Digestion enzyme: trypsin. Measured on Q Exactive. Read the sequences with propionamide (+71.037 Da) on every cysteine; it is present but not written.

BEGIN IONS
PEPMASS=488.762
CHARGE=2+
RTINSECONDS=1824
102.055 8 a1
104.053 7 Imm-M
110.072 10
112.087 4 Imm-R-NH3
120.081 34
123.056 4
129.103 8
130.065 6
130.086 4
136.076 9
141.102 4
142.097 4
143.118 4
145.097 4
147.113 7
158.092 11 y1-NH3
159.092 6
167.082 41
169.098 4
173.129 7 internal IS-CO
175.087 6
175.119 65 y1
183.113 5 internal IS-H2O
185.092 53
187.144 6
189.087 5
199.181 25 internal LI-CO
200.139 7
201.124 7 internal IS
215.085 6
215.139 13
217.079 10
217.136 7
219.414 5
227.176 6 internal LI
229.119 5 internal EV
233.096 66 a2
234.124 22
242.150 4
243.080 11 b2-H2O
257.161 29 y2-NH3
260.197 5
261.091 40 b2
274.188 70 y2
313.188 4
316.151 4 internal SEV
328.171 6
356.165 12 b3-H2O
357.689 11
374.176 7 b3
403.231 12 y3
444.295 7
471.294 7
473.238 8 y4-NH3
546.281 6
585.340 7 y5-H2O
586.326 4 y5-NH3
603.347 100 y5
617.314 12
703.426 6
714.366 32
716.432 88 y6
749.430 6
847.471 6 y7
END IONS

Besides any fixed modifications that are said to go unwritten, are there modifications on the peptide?
No, there is none to report.

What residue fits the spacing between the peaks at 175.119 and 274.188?
A residue mass of 99.068, that of valine (V), matches the observed gap of 99.069.

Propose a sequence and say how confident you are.
EMLISEVR
Confidence: 99%

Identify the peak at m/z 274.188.
The ion y2 accounts for m/z 274.188: the last 2 residues (VR), charge 1+.